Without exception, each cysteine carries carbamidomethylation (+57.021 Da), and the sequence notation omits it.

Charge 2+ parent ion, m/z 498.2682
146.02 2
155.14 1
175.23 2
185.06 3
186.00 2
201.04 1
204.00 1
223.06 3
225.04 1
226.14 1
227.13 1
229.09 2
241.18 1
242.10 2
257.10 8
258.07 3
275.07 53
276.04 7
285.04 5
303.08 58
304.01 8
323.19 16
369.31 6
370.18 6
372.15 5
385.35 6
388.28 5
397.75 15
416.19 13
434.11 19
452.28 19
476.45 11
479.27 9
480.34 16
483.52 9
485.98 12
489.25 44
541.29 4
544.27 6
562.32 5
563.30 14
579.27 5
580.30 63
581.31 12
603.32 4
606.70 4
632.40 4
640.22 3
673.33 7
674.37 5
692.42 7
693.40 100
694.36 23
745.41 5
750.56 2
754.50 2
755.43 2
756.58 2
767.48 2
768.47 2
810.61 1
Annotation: 185.06 -> y1, 242.10 -> y2, 416.19 -> y4, 544.27 -> y6, 673.33 -> y7, 323.19 -> b3, 452.28 -> b4, 580.30 -> b6, 434.11 -> b4-H2O, 562.32 -> b6-H2O, 563.30 -> b6-NH3, 489.25 -> parent-H2O(2+), 581.31 -> b6+i
Ranking:
- SVK[Label:13C(6)15N(2)]EAGSSGR[Label:13C(6)15N(4)] 0.40

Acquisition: The sample was taken from Homo sapiens. Sample conditions: strain: HEK293 Flp-In T-REx; material: GFP-Trap immunoprecipitate from whole-cell extract; treatment: doxycycline induction of GFP-tagged bait; time: 3 h induction; extract: SDS-PAGE gel slices, in-gel trypsin digest; mixed silac conditions: parental control cells (light), GFP-NHP2 (medium), GFP-GAR1 (heavy). Cleavage enzyme: trypsin. For these measurements the instrument was LTQ Orbitrap Elite. The fragment scans are low resolution (about ±0.5 m/z).